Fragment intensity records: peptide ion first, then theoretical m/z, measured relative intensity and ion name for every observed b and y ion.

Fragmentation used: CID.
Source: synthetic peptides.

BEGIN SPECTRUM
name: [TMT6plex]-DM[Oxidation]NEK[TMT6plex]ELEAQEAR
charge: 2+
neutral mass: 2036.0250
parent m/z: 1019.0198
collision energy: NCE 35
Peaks
- 574.294=50 y(5)
- 816.421=50 y(7)
- 846.925=100 y(12)(2+)
- 1302.721=25 y(9)
- 1463.745=25 b(8)
END SPECTRUM

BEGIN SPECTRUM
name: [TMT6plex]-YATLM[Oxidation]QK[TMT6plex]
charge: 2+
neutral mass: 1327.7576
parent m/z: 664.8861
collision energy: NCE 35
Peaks
- 376.276=100 y(1)
- 393.234=50 b(1)
- 464.271=100 b(2)
- 504.334=100 y(2)
- 565.318=100 b(3)
- 678.402=50 b(4)
- 865.501=50 y(5)
- 936.539=50 y(6)
END SPECTRUM

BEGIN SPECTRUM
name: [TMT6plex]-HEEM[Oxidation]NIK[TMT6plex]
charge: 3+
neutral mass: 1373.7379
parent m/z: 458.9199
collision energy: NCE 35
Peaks
- 248.639=3 b(2)(2+)
- 302.205=1 y(3)(2+)
- 313.161=12 b(3)(2+)
- 367.229=15 b(1)
- 375.723=21 y(4)(2+)
- 376.276=100 y(1)
- 386.678=35 b(4)(2+)
- 440.244=4 y(5)(2+)
- 443.700=58 b(5)(2+)
- 489.360=17 y(2)
- 496.272=7 b(2)
- 500.242=56 b(6)(2+)
- 504.765=1 y(6)(2+)
- 603.403=17 y(3)
- 625.314=12 b(3)
- 750.438=1 y(4)
- 772.350=3 b(4)
- 886.393=3 b(5)
END SPECTRUM

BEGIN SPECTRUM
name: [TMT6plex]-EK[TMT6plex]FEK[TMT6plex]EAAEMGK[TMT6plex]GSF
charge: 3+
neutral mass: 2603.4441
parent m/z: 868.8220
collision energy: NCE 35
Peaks
- 359.213=4 b(1)
- 432.273=1 b(3)(2+)
- 496.794=8 b(4)(2+)
- 628.313=4 y(10)(2+)
- 667.398=11 y(4)
- 675.423=26 b(5)(2+)
- 716.471=13 b(2)
- 724.419=36 y(5)
- 739.945=100 b(6)(2+)
- 775.463=67 b(7)(2+)
- 806.942=55 y(11)(2+)
- 810.982=55 b(8)(2+)
- 855.460=34 y(6)
- 875.503=37 b(9)(2+)
- 941.023=33 b(10)(2+)
- 944.998=13 y(13)(2+)
- 969.534=12 b(11)(2+)
- 984.502=23 y(7)
- 992.582=29 b(4)
- 1055.539=28 y(8)
- 1123.627=19 y(14)(2+)
- 1126.576=34 y(9)
- 1148.163=10 b(12)(2+)
- 1176.674=1 b(13)(2+)
- 1255.619=7 y(10)
- 1349.840=1 b(5)
- 1478.882=2 b(6)
- 1549.919=2 b(7)
- 1612.877=2 y(11)
- 1620.956=2 b(8)
- 1749.999=3 b(9)
- 1881.040=1 b(10)
END SPECTRUM

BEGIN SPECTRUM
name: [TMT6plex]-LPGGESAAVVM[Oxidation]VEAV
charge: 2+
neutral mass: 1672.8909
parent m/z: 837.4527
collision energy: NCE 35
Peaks
- 318.166=3 y(3)
- 343.254=31 b(1)
- 417.234=8 y(4)
- 554.350=2 b(4)
- 564.270=26 y(5)
- 663.338=52 y(6)
- 683.393=8 b(5)
- 762.407=18 y(7)
- 770.425=6 b(6)
- 841.462=5 b(7)
- 904.481=5 y(9)
- 912.499=31 b(8)
- 991.513=3 y(10)
- 1011.567=100 b(9)
- 1110.636=74 b(10)
- 1177.577=2 y(12)
- 1257.671=22 b(11)
- 1331.651=22 y(14)
- 1356.740=9 b(12)
END SPECTRUM

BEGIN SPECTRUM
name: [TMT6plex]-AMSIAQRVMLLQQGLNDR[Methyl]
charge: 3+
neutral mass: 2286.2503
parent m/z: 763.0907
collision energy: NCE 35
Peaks
- 301.207=6 b(1)
- 304.162=1 y(2)
- 358.688=1 y(6)(2+)
- 418.204=2 y(3)
- 422.717=1 y(7)(2+)
- 432.248=5 b(2)
- 479.259=2 y(8)(2+)
- 494.284=10 b(7)(2+)
- 519.280=8 b(3)
- 531.289=2 y(4)
- 535.801=9 y(9)(2+)
- 543.818=5 b(8)(2+)
- 588.310=11 y(5)
- 601.322=3 y(10)(2+)
- 609.338=13 b(9)(2+)
- 632.364=13 b(4)
- 650.856=4 y(11)(2+)
- 665.880=23 b(10)(2+)
- 703.401=13 b(5)
- 716.369=9 y(6)
- 722.422=22 b(11)(2+)
- 728.906=5 y(12)(2+)
- 786.452=22 b(12)(2+)
- 792.936=3 y(13)(2+)
- 828.454=9 y(14)(2+)
- 831.460=6 b(6)
- 844.427=11 y(7)
- 850.481=23 b(13)(2+)
- 878.992=21 b(14)(2+)
- 884.996=5 y(15)(2+)
- 928.512=15 y(16)(2+)
- 935.534=7 b(15)(2+)
- 957.511=13 y(8)
- 987.561=3 b(7)
- 992.555=12 b(16)(2+)
- 994.032=16 y(17)(2+)
- 1050.069=100 b(17)(2+)
- 1070.595=11 y(9)
- 1086.629=2 b(8)
- 1201.636=8 y(10)
- 1217.670=3 b(9)
- 1300.704=6 y(11)
- 1330.754=4 b(10)
- 1443.838=4 b(11)
- 1571.896=2 b(12)
END SPECTRUM

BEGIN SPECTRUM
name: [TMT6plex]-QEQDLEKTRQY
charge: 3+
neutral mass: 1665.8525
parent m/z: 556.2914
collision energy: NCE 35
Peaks
- 182.081=15 y(1)
- 310.140=5 y(2)
- 348.195=26 y(5)(2+)
- 358.229=26 b(1)
- 412.717=46 y(6)(2+)
- 466.241=85 y(3)
- 469.259=82 y(7)(2+)
- 487.271=59 b(2)
- 526.772=97 y(8)(2+)
- 567.289=49 y(4)
- 590.801=10 y(9)(2+)
- 601.317=8 b(8)(2+)
- 615.330=18 b(3)
- 655.323=18 y(10)(2+)
- 679.367=33 b(9)(2+)
- 695.383=51 y(5)
- 730.357=100 b(4)
- 743.397=21 b(10)(2+)
- 824.426=28 y(6)
- 843.441=21 b(5)
- 937.510=5 y(7)
- 972.484=26 b(6)
END SPECTRUM

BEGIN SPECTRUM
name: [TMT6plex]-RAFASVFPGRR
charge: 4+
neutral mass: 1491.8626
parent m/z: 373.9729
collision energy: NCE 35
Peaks
- 130.085=3 y(3)(3+)
- 175.119=29 y(1)
- 193.639=10 b(1)(2+)
- 194.624=2 y(3)(2+)
- 211.459=1 y(5)(3+)
- 229.158=5 b(2)(2+)
- 243.151=37 y(4)(2+)
- 244.482=1 y(6)(3+)
- 273.493=1 y(7)(3+)
- 297.172=3 y(8)(3+)
- 302.692=7 b(3)(2+)
- 316.685=13 y(5)(2+)
- 331.220=5 y(2)
- 338.211=6 b(4)(2+)
- 346.194=11 y(9)(3+)
- 366.219=12 y(6)(2+)
- 381.727=28 b(5)(2+)
- 386.271=1 b(1)
- 388.242=13 y(3)
- 409.735=34 y(7)(2+)
- 431.261=100 b(6)(2+)
- 440.258=72 b(10)(3+)
- 445.254=43 y(8)(2+)
- 457.308=1 b(2)
- 485.294=35 y(4)
- 504.795=36 b(7)(2+)
- 518.788=11 y(9)(2+)
- 553.321=1 b(8)(2+)
- 554.307=5 y(10)(2+)
- 581.832=9 b(9)(2+)
- 632.363=2 y(5)
- 659.883=1 b(10)(2+)
- 762.446=6 b(5)
- 861.514=6 b(6)
END SPECTRUM

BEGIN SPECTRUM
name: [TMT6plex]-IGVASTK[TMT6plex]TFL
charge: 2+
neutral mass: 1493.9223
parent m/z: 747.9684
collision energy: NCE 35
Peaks
- 343.254=32 b(1)
- 400.276=43 b(2)
- 498.800=3 y(7)(2+)
- 499.344=50 b(3)
- 558.363=65 b(7)(2+)
- 570.381=36 b(4)
- 608.887=65 b(8)(2+)
- 657.413=16 b(5)
- 682.421=70 b(9)(2+)
- 737.476=9 y(4)
- 758.461=5 b(6)
- 838.524=20 y(5)
- 925.556=49 y(6)
- 996.593=81 y(7)
- 1095.661=17 y(8)
- 1115.719=1 b(7)
- 1152.683=100 y(9)
END SPECTRUM

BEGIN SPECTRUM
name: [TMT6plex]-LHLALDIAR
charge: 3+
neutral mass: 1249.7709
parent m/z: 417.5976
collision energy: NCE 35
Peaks
- 175.119=3 y(1)
- 240.660=17 b(2)(2+)
- 246.156=5 y(2)
- 294.179=3 y(5)(2+)
- 297.202=74 b(3)(2+)
- 329.698=1 y(6)(2+)
- 332.721=100 b(4)(2+)
- 343.254=5 b(1)
- 359.240=20 y(3)
- 386.240=12 y(7)(2+)
- 389.263=19 b(5)(2+)
- 446.776=24 b(6)(2+)
- 474.267=43 y(4)
- 480.313=88 b(2)
- 503.318=3 b(7)(2+)
- 538.837=1 b(8)(2+)
- 587.351=74 y(5)
- 593.397=5 b(3)
- 658.388=43 y(6)
- 664.434=7 b(4)
- 771.472=3 y(7)
END SPECTRUM

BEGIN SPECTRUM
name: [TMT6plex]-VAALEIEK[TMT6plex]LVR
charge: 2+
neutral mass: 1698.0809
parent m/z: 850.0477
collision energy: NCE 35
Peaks
- 274.187=1 y(2)
- 329.239=36 b(1)
- 387.271=5 y(3)
- 400.276=41 b(2)
- 471.313=48 b(3)
- 493.832=5 y(6)(2+)
- 558.353=2 y(7)(2+)
- 584.397=33 b(4)
- 614.895=5 y(8)(2+)
- 650.414=6 y(9)(2+)
- 656.916=25 b(8)(2+)
- 685.932=24 y(10)(2+)
- 713.440=100 b(5)
- 744.529=61 y(4)
- 762.992=72 b(10)(2+)
- 826.524=29 b(6)
- 873.572=23 y(5)
- 955.566=50 b(7)
- 986.656=53 y(6)
- 1115.699=43 y(7)
- 1228.783=39 y(8)
- 1299.820=33 y(9)
- 1312.824=10 b(8)
- 1370.857=82 y(10)
- 1425.908=13 b(9)
- 1524.977=28 b(10)
END SPECTRUM

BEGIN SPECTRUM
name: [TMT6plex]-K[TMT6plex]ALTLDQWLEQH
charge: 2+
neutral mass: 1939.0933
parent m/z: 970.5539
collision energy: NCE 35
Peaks
- 413.178=2 y(3)
- 526.262=4 y(4)
- 550.858=19 b(6)(2+)
- 587.428=8 b(1)
- 614.887=20 b(7)(2+)
- 658.465=4 b(2)
- 707.927=29 b(8)(2+)
- 712.341=5 y(5)
- 764.469=32 b(9)(2+)
- 771.549=7 b(3)
- 828.990=64 b(10)(2+)
- 840.400=7 y(6)
- 872.597=5 b(4)
- 893.019=100 b(11)(2+)
- 955.427=4 y(7)
- 985.681=6 b(5)
- 1068.511=2 y(8)
- 1100.708=48 b(6)
- 1169.559=3 y(9)
- 1228.767=10 b(7)
- 1282.643=2 y(10)
- 1353.680=4 y(11)
- 1414.846=8 b(8)
- 1527.930=10 b(9)
- 1656.973=11 b(10)
- 1785.031=7 b(11)
END SPECTRUM

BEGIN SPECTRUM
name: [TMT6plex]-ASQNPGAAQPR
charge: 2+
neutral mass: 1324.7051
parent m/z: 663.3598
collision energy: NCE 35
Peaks
- 272.172=15 y(2)
- 301.207=21 b(1)
- 348.693=4 y(7)(2+)
- 388.239=11 b(2)
- 400.230=2 y(3)
- 405.714=2 y(8)(2+)
- 471.267=9 y(4)
- 513.260=2 y(10)(2+)
- 516.298=32 b(3)
- 542.305=6 y(5)
- 599.326=19 y(6)
- 630.341=100 b(4)
- 696.379=72 y(7)
- 727.394=7 b(5)
- 784.415=12 b(6)
- 810.422=26 y(8)
- 855.452=27 b(7)
- 926.489=18 b(8)
- 938.480=16 y(9)
- 1025.512=59 y(10)
- 1054.548=49 b(9)
- 1151.601=5 b(10)
END SPECTRUM